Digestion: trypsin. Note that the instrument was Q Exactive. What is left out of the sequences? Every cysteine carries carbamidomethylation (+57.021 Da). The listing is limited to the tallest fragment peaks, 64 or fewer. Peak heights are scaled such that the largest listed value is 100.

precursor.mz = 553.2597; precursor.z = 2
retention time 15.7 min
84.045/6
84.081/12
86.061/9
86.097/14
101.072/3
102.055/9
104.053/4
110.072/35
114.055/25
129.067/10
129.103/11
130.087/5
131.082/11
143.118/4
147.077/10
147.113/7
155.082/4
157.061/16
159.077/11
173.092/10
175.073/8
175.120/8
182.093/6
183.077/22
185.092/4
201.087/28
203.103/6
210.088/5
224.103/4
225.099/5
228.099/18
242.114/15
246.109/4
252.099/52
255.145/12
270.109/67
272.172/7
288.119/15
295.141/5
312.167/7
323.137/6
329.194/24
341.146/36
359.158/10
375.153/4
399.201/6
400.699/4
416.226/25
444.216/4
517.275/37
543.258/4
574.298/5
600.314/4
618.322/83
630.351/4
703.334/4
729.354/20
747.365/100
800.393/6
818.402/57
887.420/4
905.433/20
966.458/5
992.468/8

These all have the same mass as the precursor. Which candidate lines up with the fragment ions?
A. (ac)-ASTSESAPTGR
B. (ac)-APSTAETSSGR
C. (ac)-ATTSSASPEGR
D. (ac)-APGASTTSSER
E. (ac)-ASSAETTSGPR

Candidate E, (ac)-ASSAETTSGPR.

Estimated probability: 0.99
Annotated peaks: Imm-E-H2O 84.045, a(1)+ 86.061, Imm-E 102.055, b(1)+ 114.055, internal-SA-CO 131.082, internal-SS-CO 147.077, internal-GP 155.082, internal-SS-H2O 157.061, internal-SA 159.077, a(2)+ 173.092, internal-SS 175.073, y(1)+ 175.120, b(2)-H2O+ 183.077, internal-TT-H2O 185.092, b(2)+ 201.087, internal-TT 203.103, internal-SGP-H2O 224.103, internal-SSA-H2O 228.099, internal-SGP 242.114, internal-SSA 246.109, y(2)-NH3+ 255.145, b(3)-H2O+ 270.109, y(2)+ 272.172, b(3)+ 288.119, y(3)-NH3+ 312.167, y(3)+ 329.194, b(4)-H2O+ 341.146, b(4)+ 359.158, internal-SSAE 375.153, y(4)-NH3+ 399.201, y(8)-H2O++ 400.699, y(4)+ 416.226, y(9)-H2O++ 444.216, y(5)+ 517.275, y(6)-H2O+ 600.314, y(6)+ 618.322, y(7)-H2O+ 729.354, y(7)+ 747.365, y(8)-H2O+ 800.393, y(8)+ 818.402, y(9)-H2O+ 887.420, y(9)+ 905.433, y(10)+ 992.468